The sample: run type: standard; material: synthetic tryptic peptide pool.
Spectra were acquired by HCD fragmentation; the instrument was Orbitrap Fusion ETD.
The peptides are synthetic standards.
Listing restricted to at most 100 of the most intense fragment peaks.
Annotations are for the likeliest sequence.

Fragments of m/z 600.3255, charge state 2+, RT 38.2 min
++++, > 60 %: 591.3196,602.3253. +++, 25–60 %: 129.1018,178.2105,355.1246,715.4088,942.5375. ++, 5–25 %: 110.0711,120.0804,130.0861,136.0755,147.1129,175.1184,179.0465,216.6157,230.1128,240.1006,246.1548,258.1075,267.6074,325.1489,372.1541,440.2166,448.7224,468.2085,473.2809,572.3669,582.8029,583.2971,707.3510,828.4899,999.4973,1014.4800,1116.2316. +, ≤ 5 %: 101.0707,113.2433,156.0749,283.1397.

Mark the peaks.
| m/z | ion |
|---|---|
| 591.3196 | precursor-18(2+) |
| 602.3253 | y5 |
| 715.4088 | y6 |
| 355.1246 | b3-17 |
| 942.5375 | y8 |
| 473.2809 | y4 |
| 175.1184 | y1 |
| 258.1075 | b2 |
| 468.2085 | b4-17 |
| 828.4899 | y7 |
| 246.1548 | y2 |
| 240.1006 | b2-18 |
| 372.1541 | b3 |
| 230.1128 | a2 |
| 101.0707 | a1 |

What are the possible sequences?
QENLIENLAR 0.99

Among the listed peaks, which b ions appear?
b2 and b3.